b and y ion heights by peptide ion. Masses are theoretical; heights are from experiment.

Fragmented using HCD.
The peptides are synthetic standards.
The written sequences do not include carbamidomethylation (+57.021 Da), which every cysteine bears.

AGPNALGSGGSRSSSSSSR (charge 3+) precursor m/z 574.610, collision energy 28
```
129.066 = 2.4 "b(2)+"
340.162 = 5.4 "b(4)+"
411.199 = 10.0 "b(5)+"
436.215 = 2.0 "y(4)+"
499.237 = 1.2 "y(10)++"
524.283 = 8.2 "b(6)+"
527.747 = 7.6 "y(11)++"
571.263 = 12.3 "y(12)++"
599.774 = 100.0 "y(13)++"
656.316 = 79.2 "y(14)++"
691.835 = 40.6 "y(15)++"
748.856 = 22.6 "y(16)++"
797.382 = 9.9 "y(17)++"
825.893 = 1.9 "y(18)++"
```

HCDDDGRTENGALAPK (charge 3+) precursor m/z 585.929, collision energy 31
```
147.113 = 33.7 "y(1)+"
244.166 = 100.0 "y(2)+"
298.097 = 19.3 "b(2)+"
315.203 = 14.7 "y(3)+"
413.124 = 2.7 "b(3)+"
528.151 = 9.6 "b(4)+"
543.699 = 3.5 "b(9)++"
557.304 = 47.5 "y(11)++"
614.818 = 18.7 "y(12)++"
629.231 = 12.7 "b(11)++"
643.178 = 27.5 "b(5)+"
664.750 = 64.8 "b(12)++"
672.331 = 9.5 "y(13)++"
721.292 = 79.6 "b(13)++"
729.845 = 24.2 "y(14)++"
756.810 = 83.9 "b(14)++"
809.860 = 57.6 "y(15)++"
900.479 = 3.0 "y(9)+"
```

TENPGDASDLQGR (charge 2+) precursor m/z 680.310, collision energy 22
```
175.119 = 0.9 "y(1)+"
231.098 = 35.9 "b(2)+"
232.140 = 6.5 "y(2)+"
345.140 = 44.3 "b(3)+"
360.199 = 4.1 "y(3)+"
442.193 = 1.6 "b(4)+"
459.717 = 0.5 "y(9)++"
473.283 = 4.2 "y(4)+"
499.215 = 2.5 "b(5)+"
508.244 = 49.6 "y(10)++"
565.265 = 100.0 "y(11)++"
588.310 = 4.9 "y(5)+"
614.242 = 6.2 "b(6)+"
629.787 = 2.0 "y(12)++"
675.342 = 17.1 "y(6)+"
685.279 = 5.8 "b(7)+"
746.379 = 13.3 "y(7)+"
772.311 = 1.5 "b(8)+"
861.406 = 5.4 "y(8)+"
887.338 = 1.6 "b(9)+"
918.428 = 8.6 "y(9)+"
1000.422 = 1.5 "b(10)+"
1015.480 = 84.4 "y(10)+"
1128.480 = 2.4 "b(11)+"
1129.523 = 16.7 "y(11)+"
```

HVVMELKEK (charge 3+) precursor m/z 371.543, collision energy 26
```
147.113 = 13.5 "y(1)+"
202.629 = 2.1 "y(3)++"
237.135 = 52.9 "b(2)+"
259.171 = 53.1 "y(4)++"
276.155 = 25.7 "y(2)+"
323.692 = 1.3 "y(5)++"
336.203 = 100.0 "b(3)+"
389.212 = 4.3 "y(6)++"
404.250 = 47.9 "y(3)+"
419.236 = 0.7 "b(7)++"
438.747 = 10.4 "y(7)++"
467.243 = 50.0 "b(4)+"
483.758 = 8.2 "b(8)++"
488.281 = 5.6 "y(8)++"
517.334 = 40.5 "y(4)+"
596.286 = 49.0 "b(5)+"
646.377 = 30.8 "y(5)+"
709.370 = 9.4 "b(6)+"
777.417 = 21.8 "y(6)+"
837.465 = 0.5 "b(7)+"
876.486 = 3.2 "y(7)+"
```